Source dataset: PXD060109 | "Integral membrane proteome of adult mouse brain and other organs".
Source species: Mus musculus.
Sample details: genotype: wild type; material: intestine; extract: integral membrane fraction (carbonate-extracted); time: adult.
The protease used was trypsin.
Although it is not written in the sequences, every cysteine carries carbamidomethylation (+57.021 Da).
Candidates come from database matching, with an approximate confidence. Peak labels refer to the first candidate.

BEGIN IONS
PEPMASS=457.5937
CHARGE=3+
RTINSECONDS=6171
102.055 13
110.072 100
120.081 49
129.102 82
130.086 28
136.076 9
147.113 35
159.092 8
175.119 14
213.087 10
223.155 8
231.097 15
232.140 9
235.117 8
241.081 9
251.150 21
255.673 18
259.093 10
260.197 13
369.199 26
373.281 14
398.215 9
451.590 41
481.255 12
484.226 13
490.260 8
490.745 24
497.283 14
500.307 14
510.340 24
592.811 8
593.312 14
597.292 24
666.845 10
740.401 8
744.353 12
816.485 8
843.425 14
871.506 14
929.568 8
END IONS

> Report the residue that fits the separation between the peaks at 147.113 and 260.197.
They sit 113.084 apart, and that matches leucine or isoleucine (L/I) (residue mass 113.084).

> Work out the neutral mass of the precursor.
1369.759 Da, obtained as 3 × (m/z − 1.00728).

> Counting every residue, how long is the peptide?
The peptide has 11 residues.

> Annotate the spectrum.
a1 at 102.055; imm. H at 110.072; imm. F at 120.081; y1-18 at 129.102; y1-17 at 130.086; y1 at 147.113; int(HL-28) at 223.155; a2 at 231.097; b2-18 at 241.081; int(HL) at 251.150; y4^2 at 255.673; b2 at 259.093; y2 at 260.197; y3 at 373.281; p-18^3 at 451.590; b8-18^2 at 490.745; y8^2 at 500.307; y4 at 510.340; b5-18 at 597.292; b6-18 at 744.353; b7-18 at 843.425; y7 at 871.506

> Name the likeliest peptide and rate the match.
EEIKDFVHLLK (prob. 99%)
Likely also present: SRPGVPHPDIQFHFLPSQVIDHGR/6 at m/z 456.91, with y1 at 175.119; y2 at 232.140; y3 at 369.199; b4 at 398.215; y4 at 484.226; b5 at 497.283